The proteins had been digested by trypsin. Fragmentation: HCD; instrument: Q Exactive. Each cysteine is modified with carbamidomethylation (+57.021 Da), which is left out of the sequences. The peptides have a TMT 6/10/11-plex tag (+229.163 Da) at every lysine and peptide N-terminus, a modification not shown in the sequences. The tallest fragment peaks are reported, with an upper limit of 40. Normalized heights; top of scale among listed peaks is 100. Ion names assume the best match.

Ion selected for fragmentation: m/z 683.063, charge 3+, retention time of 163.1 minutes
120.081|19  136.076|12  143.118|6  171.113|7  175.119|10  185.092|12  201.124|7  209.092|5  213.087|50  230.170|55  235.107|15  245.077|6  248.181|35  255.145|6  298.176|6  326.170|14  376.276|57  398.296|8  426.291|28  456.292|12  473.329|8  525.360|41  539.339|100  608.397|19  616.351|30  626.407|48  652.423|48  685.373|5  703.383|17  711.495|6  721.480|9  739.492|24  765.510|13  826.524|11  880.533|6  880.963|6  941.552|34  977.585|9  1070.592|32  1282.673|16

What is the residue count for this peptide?
14 residues in total.

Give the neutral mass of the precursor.
The m/z less the proton mass (1.00728), all multiplied by 3, is 2046.167 Da.

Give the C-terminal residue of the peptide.
Lysine [K].

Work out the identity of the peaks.
376.28 = y1, 539.34 = y2, 652.42 = y3, 765.51 = y4, 880.53 = y5, 977.59 = y6, 426.29 = b2, 525.36 = b3, 626.41 = b4, 739.49 = b5, 826.52 = b6, 941.55 = b7, 1070.59 = b8, 1282.67 = b10, 608.40 = b4-H2O, 721.48 = b5-H2O, 398.30 = a2, 711.50 = a5, 185.09 = int(PD-CO), 201.12 = int(VT), 213.09 = int(PD), 245.08 = int(DE), 326.17 = int(PDI), 136.08 = immonium Y, 230.17 = tag ion

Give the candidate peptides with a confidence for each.
PVVTISDEPDILYK
ID confidence: 99%

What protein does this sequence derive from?
Small ribosomal subunit protein uS10m (MRPS10, P82664), residues 61 to 74.

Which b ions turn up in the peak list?
b2, b3, b4, b5, b6, b7, b8 and b10.

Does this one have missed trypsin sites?
Missed sites: 0.